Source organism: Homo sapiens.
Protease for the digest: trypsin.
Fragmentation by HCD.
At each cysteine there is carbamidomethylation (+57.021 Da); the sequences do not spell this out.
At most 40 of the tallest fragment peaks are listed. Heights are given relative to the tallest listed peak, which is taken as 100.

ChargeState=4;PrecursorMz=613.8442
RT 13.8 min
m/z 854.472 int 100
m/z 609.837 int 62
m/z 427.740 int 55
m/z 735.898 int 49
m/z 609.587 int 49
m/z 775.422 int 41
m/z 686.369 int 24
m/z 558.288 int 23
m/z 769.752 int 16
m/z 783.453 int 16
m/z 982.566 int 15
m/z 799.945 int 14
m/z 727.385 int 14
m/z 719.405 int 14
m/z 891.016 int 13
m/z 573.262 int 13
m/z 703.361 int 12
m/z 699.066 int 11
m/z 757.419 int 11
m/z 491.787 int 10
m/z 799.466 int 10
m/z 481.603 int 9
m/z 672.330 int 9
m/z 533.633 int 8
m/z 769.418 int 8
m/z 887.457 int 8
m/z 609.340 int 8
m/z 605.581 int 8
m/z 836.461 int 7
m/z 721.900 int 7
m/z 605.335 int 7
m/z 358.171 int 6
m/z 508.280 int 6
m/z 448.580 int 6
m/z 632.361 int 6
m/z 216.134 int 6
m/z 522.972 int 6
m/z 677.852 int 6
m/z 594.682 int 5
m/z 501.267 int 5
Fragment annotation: y4 at 501.27, y5 +G at 558.29, y7 +AK at 757.42, y8 +P at 854.47, y8^2 at 427.74, y9 +K at 982.57, y9^2 at 491.79, y13^2 at 719.41, y14^2 +K at 783.45, y16^2 +SK at 891.02, y20^3 at 699.07, y22^3 +ND at 775.42, b3 +KND at 358.17, b6 +GSA at 573.26, b7 +V at 672.33, b9 +SK at 887.46, b10^2 +K at 508.28, b13^2 +ENI at 686.37, b14^2 +V at 735.90, b15^2 +K at 799.95, b15^3 at 533.63, b18^3 +PAK at 632.36, b22^3 at 769.42, y8-H2O at 836.46, b13-NH3^2 at 677.85, b14-NH3^2 at 727.39, prec-H2O^4 at 609.34, prec-NH3^4 at 609.59, int(SK) at 216.13, prec-NH3^4 M+1 at 609.84, b22^3 M+1 at 769.75
Assignment: KNDGSAVSKKENIVKPAKGPQEK - firm
PTMs: none | Formula: C105H182N32O35 | Calculated mass: 2451.3445 Da | Share of listed intensity explained: 90% | Backbone bonds with an ion: 13 of 22 | Taxon: Homo sapiens | Order not shown by the fragments: N2-D3, G4-A6, S8-K9, E11-I13, A17-K18, P20-E22